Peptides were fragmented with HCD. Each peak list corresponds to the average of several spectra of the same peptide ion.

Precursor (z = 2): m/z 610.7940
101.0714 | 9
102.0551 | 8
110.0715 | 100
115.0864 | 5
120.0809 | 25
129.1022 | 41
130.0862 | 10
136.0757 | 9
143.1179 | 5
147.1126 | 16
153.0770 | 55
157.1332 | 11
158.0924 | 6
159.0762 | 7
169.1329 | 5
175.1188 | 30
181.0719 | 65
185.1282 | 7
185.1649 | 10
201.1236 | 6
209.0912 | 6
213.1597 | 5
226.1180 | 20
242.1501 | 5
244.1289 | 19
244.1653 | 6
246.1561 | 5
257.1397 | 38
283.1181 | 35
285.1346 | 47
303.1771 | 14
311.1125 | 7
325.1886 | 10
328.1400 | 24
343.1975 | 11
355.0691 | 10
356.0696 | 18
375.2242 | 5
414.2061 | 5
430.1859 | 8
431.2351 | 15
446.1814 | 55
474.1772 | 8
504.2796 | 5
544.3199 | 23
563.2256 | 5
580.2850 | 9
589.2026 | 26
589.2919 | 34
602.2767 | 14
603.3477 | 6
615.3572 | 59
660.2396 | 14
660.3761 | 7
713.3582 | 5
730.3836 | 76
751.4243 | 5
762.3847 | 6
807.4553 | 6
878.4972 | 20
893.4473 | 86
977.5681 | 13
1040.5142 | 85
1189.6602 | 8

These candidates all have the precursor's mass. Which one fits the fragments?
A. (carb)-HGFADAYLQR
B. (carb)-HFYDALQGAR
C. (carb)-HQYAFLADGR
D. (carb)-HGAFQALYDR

B, namely (carb)-HFYDALQGAR.

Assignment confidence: 99%
Annotated peaks: immonium H 110.0715, y8 893.4473, y9 1040.5142, y7 730.3836, b1 181.0719, y6 615.3572, a1 153.0770, y1 175.1188, immonium F 120.0809, b2 328.1400, y5 544.3199, y4 431.2351, precursor-NH3++ 602.2767, y3 303.1771, AL-CO internal 157.1332, immonium Q 101.0714, immonium Y 136.0757, AL internal 185.1282, y1-NH3 158.0924, y2 246.1561, y7-NH3 713.3582, y4-NH3 414.2061, LQ internal 242.1501